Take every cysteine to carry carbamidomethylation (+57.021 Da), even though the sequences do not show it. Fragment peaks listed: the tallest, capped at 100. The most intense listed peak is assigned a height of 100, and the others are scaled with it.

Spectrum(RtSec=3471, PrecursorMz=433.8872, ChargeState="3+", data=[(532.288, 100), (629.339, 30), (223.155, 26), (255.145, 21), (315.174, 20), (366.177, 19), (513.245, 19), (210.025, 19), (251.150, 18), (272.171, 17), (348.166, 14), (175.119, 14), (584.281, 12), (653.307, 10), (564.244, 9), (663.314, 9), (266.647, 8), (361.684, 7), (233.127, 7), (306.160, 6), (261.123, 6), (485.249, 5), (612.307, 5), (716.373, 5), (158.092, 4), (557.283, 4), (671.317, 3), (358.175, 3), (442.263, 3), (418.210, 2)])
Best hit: HIDFASPPYPR (99%)
Modifications: none
Calculated monoisotopic mass: 1298.6408 Da
Error: -0.8 ppm
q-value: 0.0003
Precursor neutral mass: 1298.640 Da
Residues the ladder does not order: H1-I2, P8-Y9
Peaks accounted for:
* 158.092 = y1-NH3
* 175.119 = y1
* 223.155 = a2
* 233.127 = internal PY-CO
* 251.150 = b2
* 255.145 = y2-NH3
* 261.123 = internal PY
* 266.647 = y4++
* 272.171 = y2
* 315.174 = y5++
* 348.166 = b3-H2O
* 358.175 = internal PPY
* 366.177 = b3
* 418.210 = y3-NH3
* 485.249 = a4
* 513.245 = b4
* 532.288 = y4
* 584.281 = b5
* 612.307 = y5-NH3
* 629.339 = y5
* 653.307 = b6-H2O
* 671.317 = b6
* 716.373 = y6

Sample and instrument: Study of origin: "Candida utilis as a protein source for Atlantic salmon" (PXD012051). The specimen is from Salmo salar. Recorded for this sample: material: blood plasma. Protease for the digest: trypsin. What were the spectra measured on? Q Exactive.